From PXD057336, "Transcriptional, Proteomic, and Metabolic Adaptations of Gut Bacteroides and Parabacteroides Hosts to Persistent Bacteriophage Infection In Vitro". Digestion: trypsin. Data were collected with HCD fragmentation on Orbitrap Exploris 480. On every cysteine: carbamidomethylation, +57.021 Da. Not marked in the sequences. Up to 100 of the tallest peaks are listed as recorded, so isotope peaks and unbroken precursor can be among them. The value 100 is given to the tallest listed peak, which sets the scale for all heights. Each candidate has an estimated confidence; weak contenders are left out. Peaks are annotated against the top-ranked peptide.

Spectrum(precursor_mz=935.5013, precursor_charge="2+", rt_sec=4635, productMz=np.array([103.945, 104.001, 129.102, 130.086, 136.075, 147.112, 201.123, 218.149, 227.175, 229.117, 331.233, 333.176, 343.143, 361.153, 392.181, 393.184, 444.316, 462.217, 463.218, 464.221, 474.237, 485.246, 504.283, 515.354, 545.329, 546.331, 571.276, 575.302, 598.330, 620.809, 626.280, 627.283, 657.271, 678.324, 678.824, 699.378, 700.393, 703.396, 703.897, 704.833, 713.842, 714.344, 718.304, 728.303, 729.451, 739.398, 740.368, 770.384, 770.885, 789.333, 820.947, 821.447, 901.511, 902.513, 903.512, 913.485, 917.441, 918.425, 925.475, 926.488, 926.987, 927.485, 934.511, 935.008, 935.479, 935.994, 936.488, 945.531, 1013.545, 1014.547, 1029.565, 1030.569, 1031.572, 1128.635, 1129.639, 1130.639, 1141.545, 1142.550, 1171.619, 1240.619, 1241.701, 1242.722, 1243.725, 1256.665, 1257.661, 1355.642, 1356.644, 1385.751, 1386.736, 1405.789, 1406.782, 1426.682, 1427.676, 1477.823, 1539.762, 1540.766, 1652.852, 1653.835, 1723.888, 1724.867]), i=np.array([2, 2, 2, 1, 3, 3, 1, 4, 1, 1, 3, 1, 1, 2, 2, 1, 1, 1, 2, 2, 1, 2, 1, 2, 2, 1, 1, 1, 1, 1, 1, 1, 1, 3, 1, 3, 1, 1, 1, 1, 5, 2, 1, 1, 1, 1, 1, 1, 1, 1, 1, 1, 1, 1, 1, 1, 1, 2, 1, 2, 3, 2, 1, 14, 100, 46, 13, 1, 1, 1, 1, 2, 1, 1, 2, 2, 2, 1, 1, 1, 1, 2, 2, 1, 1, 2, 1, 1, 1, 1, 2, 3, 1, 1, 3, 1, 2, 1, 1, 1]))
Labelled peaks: 129.102 -> y1-H2O; 130.086 -> y1-NH3; 147.112 -> y1; 201.123 -> y2-NH3; 218.149 -> y2; 227.175 -> IL internal; 331.233 -> y3; 444.316 -> y4; 485.246 -> b4; 515.354 -> y5; 571.276 -> b10(2+); 598.330 -> b5; 620.809 -> b11(2+); 657.271 -> PETDVD internal; 678.324 -> b12(2+); 678.824 -> b12(2+) 13C; 699.378 -> b6; 704.833 -> b13-H2O(2+); 713.842 -> b13(2+); 714.344 -> b13(2+) 13C; 729.451 -> y7; 770.384 -> b14(2+); 770.885 -> b14(2+) 13C; 925.475 -> b8; 926.488 -> precursor-H2O(2+); 926.987 -> precursor-NH3(2+); 927.485 -> precursor-NH3(2+) 13C; 945.531 -> y9; 1141.545 -> b10; 1142.550 -> b10 13C; 1171.619 -> y11; 1240.619 -> b11; 1355.642 -> b12; 1356.644 -> b12 13C; 1385.751 -> y13; 1426.682 -> b13; 1427.676 -> b13 13C; 1539.762 -> b14; 1540.766 -> b14 13C; 1652.852 -> b15; 1723.888 -> b16
Rank 1: NRVDLTPETDVDAILAK (99%)
Theoretical neutral mass: 1868.9844 Da | Explained intensity: 22% | Backbone bonds with an ion: 11 of 16 | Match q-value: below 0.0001
Probable second peptide in the scan: DLYAYLVQNNKPTSLK, 2+, precursor 934.01. Ions: 229.117 -> b2; 392.181 -> b3; 463.218 -> b4; 545.329 -> y5; 626.280 -> b5; 901.511 -> y8; 1029.565 -> y9; 1128.635 -> y10